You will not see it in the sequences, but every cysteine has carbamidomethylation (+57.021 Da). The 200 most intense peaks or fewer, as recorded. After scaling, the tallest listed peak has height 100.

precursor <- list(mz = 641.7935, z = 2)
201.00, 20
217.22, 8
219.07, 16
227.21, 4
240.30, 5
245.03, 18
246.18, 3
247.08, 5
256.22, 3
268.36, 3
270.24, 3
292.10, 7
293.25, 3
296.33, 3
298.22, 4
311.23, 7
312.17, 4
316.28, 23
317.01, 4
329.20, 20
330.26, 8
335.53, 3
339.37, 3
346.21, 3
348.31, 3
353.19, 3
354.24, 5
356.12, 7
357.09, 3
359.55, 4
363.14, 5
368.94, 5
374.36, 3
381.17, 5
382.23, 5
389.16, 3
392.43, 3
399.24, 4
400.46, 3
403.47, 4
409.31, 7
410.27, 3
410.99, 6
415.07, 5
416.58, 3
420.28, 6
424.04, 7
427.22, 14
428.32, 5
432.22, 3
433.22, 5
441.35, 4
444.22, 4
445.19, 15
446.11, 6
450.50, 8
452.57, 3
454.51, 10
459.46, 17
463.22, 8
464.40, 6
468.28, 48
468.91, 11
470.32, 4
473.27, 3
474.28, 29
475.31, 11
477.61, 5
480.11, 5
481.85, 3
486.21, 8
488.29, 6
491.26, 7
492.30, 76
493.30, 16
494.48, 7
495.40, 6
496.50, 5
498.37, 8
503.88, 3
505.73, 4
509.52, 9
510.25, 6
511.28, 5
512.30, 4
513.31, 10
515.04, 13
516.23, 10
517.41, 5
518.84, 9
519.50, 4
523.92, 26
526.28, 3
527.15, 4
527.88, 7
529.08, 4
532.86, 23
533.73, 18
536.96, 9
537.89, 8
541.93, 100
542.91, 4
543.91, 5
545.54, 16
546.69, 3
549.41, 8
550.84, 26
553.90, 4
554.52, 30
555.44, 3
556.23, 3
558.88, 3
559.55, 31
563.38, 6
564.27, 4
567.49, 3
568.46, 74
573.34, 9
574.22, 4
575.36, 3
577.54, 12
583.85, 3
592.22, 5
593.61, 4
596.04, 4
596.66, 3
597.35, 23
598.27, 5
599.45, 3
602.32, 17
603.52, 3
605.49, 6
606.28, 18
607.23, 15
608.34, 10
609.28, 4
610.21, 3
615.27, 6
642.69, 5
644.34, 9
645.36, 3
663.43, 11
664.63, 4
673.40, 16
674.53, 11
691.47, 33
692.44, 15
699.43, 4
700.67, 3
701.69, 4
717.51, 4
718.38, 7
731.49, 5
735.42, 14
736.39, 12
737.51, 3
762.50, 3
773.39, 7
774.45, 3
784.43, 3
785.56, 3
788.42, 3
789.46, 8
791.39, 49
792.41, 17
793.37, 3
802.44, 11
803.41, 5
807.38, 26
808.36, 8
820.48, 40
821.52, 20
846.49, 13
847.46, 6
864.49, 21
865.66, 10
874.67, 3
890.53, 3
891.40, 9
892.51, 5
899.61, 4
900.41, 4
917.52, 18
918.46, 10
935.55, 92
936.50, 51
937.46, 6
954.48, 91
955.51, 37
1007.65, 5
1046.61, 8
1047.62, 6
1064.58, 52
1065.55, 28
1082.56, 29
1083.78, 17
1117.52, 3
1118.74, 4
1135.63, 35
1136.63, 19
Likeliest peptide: AEKYKAEDEAE - 99%
Chemical formula: C54H83N13O23 | Share of listed intensity explained: 47% | Residues the ladder does not order: A1-E2, K5-A6
Peak identities: y2 219.07, b3-H2O 311.23, b3 329.20, y4-H2O 445.19, y4-H2O+i 446.11, y4 463.22, b8^2 468.28, b4-H2O 474.28, b4 492.30, b4+i 493.30, y9^2 541.93, b10^2 568.46, b5-H2O 602.32, b5-H2O+i 603.52, y6 or a6 663.43, b6-H2O 673.40, b6 691.47, b6+i 692.44, y7-H2O 773.39, y7 791.39, y7+i 792.41, b7-H2O 802.44, b7 820.48, b7+i 821.52, b8-H2O 917.52, b8 935.55, b8+i 936.50, y8 954.48, y8+i 955.51, b9 1064.58, y9 1082.56, b10 1135.63, b10+i 1136.63

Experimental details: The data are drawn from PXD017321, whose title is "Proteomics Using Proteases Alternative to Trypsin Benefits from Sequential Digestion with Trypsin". In terms of species, the sample is from Schizosaccharomyces pombe OY26. Conditions of this sample: strain: oy26; material: whole cell lysate; extract: in-gel digest with GluC. The sample was digested using Glu-C. Which instrument and fragmentation? LTQ Orbitrap Elite and CID. Fragment masses are of low resolution, good to about 0.5 m/z.